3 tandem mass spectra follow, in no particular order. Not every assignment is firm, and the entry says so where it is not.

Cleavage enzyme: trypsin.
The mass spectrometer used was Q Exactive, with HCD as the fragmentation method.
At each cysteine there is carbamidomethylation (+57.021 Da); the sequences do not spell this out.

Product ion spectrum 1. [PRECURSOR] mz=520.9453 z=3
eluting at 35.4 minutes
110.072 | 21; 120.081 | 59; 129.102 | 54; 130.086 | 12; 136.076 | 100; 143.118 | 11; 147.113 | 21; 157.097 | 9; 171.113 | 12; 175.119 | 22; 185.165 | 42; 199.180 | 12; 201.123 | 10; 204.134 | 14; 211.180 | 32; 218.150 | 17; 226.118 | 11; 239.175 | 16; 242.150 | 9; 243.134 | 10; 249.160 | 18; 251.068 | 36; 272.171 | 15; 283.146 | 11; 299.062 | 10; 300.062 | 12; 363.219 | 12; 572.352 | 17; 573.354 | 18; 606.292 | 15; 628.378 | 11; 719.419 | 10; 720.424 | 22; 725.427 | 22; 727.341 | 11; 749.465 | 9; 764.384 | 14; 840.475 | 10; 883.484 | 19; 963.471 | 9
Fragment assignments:
m/z 147.113: y1 +K
m/z 204.134: y2 +G
m/z 727.341: y7
m/z 963.471: y9 +HV
m/z 129.102: y1-H2O
m/z 130.086: y1-NH3
m/z 185.165: a2
m/z 242.150: internal IGA
m/z 110.072: H immonium
m/z 120.081: F immonium
Peptide: VIGASGIHVGTMSFGK
Reliability: probable, 90%
Other possibilities: none
Chemical formula: C69H113N19O20S

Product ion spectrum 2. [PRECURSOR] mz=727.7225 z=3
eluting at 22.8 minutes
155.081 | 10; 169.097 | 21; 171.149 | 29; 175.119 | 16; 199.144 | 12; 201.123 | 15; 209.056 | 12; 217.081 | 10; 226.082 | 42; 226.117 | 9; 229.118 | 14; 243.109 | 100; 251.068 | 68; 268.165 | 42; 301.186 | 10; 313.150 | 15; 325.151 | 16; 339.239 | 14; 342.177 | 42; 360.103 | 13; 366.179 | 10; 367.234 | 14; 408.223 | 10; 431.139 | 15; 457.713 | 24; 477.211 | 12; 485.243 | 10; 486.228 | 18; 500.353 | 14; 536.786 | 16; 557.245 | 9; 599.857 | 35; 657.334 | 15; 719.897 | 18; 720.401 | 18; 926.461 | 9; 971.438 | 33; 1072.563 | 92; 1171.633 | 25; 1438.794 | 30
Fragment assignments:
m/z 1072.563: y11
m/z 536.786: y11^2
m/z 1171.633: y12 +V
m/z 1438.794: y15 +PAV
m/z 719.897: y15^2
m/z 243.109: b2 +NQ
m/z 342.177: b3 +V
m/z 201.123: y2-NH3
m/z 226.082: b2-NH3
m/z 325.151: b3-NH3
m/z 169.097: internal AP
m/z 171.149: internal VV-CO
m/z 199.144: internal VV
m/z 268.165: internal PAV
m/z 367.234: internal PAVV
m/z 720.401: y15^2 iso1
Peptide: NQVATASAPAVVPSGDKIGEAAK
Reliability: uncertain, 60%
Other possibilities: none

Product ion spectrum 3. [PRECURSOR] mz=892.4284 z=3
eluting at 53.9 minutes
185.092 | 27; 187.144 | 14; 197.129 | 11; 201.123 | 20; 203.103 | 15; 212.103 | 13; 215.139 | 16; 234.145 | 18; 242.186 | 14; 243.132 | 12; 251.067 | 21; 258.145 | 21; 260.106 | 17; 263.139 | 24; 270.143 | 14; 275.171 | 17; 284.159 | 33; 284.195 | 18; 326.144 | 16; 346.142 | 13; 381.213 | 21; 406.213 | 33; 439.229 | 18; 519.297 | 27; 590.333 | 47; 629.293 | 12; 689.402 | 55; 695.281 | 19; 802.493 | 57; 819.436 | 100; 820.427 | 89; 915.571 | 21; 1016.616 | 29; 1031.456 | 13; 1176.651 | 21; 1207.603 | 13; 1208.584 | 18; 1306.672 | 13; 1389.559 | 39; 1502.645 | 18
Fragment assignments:
m/z 234.145: y2 +SK
m/z 381.213: y3 +F
m/z 819.436: y7
m/z 1207.603: y11
m/z 1306.672: y12 +V
m/z 203.103: b2 +TT
m/z 590.333: y5-H2O
m/z 185.092: b2-H2O
m/z 284.159: b3-H2O
m/z 629.293: b6-H2O
m/z 260.106: internal MAG
m/z 326.144: internal PNN
m/z 346.142: internal VMD
m/z 439.229: internal PNNL
Peptide: TTVMDVYNSMAGVVDSSVPNNLFSK
Reliability: probable, 90%
Other possibilities: none
Chemical formula: C115H183N29O40S2